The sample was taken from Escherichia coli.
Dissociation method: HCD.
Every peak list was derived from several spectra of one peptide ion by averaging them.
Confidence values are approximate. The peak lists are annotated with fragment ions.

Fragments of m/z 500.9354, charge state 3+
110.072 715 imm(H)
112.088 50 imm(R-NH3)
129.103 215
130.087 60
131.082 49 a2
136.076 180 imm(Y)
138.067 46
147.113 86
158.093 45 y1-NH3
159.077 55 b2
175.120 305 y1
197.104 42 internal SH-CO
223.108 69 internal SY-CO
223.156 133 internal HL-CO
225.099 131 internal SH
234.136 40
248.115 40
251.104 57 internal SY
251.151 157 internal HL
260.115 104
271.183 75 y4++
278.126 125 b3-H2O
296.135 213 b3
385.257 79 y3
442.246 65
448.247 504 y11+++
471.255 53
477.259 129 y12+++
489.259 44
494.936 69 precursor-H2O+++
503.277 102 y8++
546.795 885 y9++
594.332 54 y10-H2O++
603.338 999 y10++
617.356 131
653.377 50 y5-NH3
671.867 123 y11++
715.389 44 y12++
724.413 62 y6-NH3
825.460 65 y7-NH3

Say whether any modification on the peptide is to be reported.
No, there is none to report.

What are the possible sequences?
- ASHLSYTAERPLR, probability 0.99